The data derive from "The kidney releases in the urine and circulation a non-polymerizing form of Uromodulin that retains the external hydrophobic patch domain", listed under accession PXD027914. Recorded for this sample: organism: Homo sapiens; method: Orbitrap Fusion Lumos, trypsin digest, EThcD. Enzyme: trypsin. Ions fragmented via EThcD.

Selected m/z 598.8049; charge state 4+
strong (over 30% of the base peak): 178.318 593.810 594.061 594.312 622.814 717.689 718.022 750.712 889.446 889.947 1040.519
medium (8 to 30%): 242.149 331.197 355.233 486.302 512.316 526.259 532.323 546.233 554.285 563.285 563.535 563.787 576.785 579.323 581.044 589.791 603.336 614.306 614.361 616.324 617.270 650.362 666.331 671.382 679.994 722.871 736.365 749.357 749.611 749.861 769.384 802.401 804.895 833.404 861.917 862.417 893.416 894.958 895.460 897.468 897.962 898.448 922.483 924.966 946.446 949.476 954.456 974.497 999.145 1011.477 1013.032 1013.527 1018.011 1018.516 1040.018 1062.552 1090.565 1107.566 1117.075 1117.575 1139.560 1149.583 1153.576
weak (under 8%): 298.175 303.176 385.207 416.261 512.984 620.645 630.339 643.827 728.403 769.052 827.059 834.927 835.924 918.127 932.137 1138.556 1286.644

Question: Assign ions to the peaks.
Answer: 331.197 is y3+, 679.994 is y19+++, 717.689 is y20+++, 750.712 is y21+++, 563.285 is y21++++, 581.044 is y22++++, 616.324 is z6+, 802.401 is z7+, 949.476 is z8+, 1062.552 is z9+, 1149.583 is z10+, 1286.644 is z11+, 643.827 is z11++, 736.365 is z13++, 804.895 is z14++, 833.404 is z15++, 861.917 is z16++, 954.456 is z18++, 1011.477 is z19++, 769.052 is z22+++, 242.149 is b3+, 355.233 is b4+, 614.306 is b13++, 486.302 is c5+, 614.361 is c6+, 671.382 is c7+, 728.403 is c8+, 922.483 is c10+, 1107.566 is c12+, 554.285 is c12++, 622.814 is c13++, 666.331 is c14++, 722.871 is c15++, 889.446 is c17++, 924.966 is c18++, 974.497 is c19++, 1040.018 is c20++, 579.323 is b6-H2O+, 563.535 is y21++++ iso1, 563.787 is y21++++ iso2, 718.022 is y20+++ iso1, 769.384 is z22+++ iso1, 862.417 is z16++ iso1, 889.947 is c17++ iso1, 1040.519 is c20++ iso1

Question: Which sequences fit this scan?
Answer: AAVINQGGGHANHSLFWAVMSPK
Estimated probability: 99%